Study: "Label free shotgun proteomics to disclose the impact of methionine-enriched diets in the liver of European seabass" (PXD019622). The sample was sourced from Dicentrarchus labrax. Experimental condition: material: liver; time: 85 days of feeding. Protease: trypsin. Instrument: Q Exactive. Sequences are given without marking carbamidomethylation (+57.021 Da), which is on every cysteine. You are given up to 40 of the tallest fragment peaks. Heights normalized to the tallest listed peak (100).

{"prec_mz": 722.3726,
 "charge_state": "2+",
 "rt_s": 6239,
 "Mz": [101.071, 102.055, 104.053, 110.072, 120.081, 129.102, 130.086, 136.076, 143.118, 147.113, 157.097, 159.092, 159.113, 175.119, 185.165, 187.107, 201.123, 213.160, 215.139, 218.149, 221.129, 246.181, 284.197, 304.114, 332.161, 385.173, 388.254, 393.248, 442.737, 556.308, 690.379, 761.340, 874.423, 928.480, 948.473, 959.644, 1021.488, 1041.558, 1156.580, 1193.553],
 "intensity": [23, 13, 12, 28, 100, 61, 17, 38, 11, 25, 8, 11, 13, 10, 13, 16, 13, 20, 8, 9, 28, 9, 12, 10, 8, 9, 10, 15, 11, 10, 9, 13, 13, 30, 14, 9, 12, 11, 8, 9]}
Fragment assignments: 147.113 is y1 +K | 246.181 is y2 +V | 393.248 is y3 +F | 556.308 is y4 +Y | 928.480 is y8 | 1041.558 is y9 +L | 1156.580 is y10 +D | 187.107 is b2 +VS | 129.102 is y1-H2O | 130.086 is y1-NH3 | 385.173 is b4-H2O | 159.113 is a2 | 304.114 is internal STD | 120.081 is immonium F | 136.076 is immonium Y
Proposed sequence: VSTDLGSDLYFVK (99%)
PTMs: none; Error: +0.9 ppm; Cleavages seen: 8 of 12; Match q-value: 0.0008; Order not shown by the fragments: V1-S2, G6-L9